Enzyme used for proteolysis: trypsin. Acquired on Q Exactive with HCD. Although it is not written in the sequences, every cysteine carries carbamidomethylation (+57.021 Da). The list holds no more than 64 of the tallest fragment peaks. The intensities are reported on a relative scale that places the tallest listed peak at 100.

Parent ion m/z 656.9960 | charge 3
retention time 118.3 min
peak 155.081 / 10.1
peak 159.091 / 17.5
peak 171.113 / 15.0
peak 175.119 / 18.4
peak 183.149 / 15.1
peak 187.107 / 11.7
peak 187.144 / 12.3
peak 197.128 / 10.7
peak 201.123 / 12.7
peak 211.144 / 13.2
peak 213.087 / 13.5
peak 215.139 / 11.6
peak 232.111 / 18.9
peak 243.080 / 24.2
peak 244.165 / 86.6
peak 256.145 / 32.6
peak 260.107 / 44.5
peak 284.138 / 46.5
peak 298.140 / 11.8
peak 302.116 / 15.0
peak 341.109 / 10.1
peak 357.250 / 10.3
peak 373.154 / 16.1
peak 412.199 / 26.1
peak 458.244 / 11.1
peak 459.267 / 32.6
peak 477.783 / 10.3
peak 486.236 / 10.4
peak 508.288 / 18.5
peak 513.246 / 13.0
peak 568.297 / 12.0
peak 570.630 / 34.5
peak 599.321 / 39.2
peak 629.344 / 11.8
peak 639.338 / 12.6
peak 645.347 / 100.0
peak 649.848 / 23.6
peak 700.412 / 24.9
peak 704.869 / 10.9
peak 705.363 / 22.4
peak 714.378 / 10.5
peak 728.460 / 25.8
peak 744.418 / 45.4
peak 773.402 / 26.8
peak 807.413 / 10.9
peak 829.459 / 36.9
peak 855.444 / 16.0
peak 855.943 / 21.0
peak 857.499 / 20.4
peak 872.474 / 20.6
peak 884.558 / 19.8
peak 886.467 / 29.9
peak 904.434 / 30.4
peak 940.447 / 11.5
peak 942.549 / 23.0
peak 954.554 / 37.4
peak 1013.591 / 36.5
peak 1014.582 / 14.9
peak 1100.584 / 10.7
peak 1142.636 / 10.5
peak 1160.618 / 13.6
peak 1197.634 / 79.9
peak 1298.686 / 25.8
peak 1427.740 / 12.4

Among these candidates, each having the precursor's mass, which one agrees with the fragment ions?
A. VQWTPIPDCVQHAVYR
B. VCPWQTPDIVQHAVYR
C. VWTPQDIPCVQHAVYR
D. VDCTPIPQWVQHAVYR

B, that is, VCPWQTPDIVQHAVYR. How many b and y ions does each candidate match? 5 for A, 12 for B, 5 for C and 5 for D.

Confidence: firm
Peak assignments: 159.09 -> W immonium, 175.12 -> y1, 232.11 -> a2, 260.11 -> b2, 412.20 -> internal PWQ, 508.29 -> y4, 513.25 -> internal PWQT, 570.63 -> y14³⁺, 599.32 -> y10²⁺, 645.35 -> y5, 649.85 -> y11²⁺, 704.87 -> y12-H2O²⁺, 705.36 -> y12-NH3²⁺, 773.40 -> y6, 855.44 -> y14²⁺, 855.94 -> y14²⁺ isotope, 872.47 -> y7, 1100.58 -> y9, 1197.63 -> y10, 1298.69 -> y11